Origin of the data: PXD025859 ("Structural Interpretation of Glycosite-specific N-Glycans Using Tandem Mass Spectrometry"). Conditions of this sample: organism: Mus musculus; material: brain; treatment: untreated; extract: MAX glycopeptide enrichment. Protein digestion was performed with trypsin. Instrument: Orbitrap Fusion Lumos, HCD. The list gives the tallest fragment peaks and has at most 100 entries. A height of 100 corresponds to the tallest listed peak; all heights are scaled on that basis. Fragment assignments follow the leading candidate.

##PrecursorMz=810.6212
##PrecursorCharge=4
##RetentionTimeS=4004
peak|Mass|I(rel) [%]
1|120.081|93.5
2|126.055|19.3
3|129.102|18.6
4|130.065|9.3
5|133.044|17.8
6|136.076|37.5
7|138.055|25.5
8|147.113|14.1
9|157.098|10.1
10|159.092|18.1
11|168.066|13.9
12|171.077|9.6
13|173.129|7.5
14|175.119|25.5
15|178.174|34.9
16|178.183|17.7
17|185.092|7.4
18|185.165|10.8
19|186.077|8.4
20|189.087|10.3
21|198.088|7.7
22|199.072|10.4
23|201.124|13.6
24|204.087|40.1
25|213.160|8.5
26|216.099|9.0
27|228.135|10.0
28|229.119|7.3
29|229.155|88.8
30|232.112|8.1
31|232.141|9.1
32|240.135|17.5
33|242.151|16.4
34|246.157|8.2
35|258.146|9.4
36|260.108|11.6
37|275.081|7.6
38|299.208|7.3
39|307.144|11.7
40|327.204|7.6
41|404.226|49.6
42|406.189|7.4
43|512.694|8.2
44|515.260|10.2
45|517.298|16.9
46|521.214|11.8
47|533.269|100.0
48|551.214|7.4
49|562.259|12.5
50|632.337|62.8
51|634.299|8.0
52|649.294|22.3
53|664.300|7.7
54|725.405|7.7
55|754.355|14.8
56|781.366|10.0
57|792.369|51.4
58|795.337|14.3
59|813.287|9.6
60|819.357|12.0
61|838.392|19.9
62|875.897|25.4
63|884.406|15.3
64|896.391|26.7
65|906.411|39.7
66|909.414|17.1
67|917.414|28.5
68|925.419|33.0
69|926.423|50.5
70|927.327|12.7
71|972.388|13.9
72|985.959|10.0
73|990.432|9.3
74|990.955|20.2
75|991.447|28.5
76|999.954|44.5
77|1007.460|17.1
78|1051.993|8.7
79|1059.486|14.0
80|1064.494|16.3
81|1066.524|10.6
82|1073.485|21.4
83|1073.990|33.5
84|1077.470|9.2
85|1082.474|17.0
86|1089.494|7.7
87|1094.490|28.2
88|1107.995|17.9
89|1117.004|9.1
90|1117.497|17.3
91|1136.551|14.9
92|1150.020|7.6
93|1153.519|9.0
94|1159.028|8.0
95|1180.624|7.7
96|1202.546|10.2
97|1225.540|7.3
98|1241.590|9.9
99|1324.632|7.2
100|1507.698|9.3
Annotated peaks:
* 175.119 = y1
* 246.157 = y2
* 404.226 = y4
* 533.269 = y5
* 632.337 = y6
* 792.369 = y7
* 906.411 = y8
* 1007.460 = y9
* 1094.490 = y10
* 1051.993 = y18++
* 185.092 = b2
* 813.287 = b7
* 927.327 = b8
* 512.694 = b9++
* 819.357 = b14++
* 875.897 = b15++
* 926.423 = b16++
* 999.954 = b17++
* 1073.485 = b18++
* 1117.004 = b19++
* 515.260 = y5-H2O
* 990.432 = y9-NH3
* 1077.470 = y10-NH3
* 917.414 = b16-H2O++
* 990.955 = b17-H2O++
* 991.447 = b17-NH3++
* 1107.995 = b19-H2O++
* 157.098 = a2
* 171.077 = internal ST-H2O
* 189.087 = internal ST
* 198.088 = internal TN-H2O
* 201.124 = internal VE-CO
* 216.099 = internal TN
* 228.135 = internal NI
* 229.119 = internal VE
* 232.112 = internal C(cam)V-CO
* 260.108 = internal C(cam)V
* 275.081 = internal NC(cam)
* 120.081 = F immonium
* 133.044 = C(cam) immonium
* 1073.990 = b18++ isotope
* 1117.497 = b19++ isotope
Top candidate: SPDC(cam)THDNPLETRNITFFSTNC(cam)VEGTAR (confidence 99%)
Calculated mass: 3238.4408 Da; Error: +4.6 ppm; Cleavages seen: 18 of 27; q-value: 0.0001; Order not fixed by the main ion series: S1-P2, D3-D7, E11-N14, G25-T26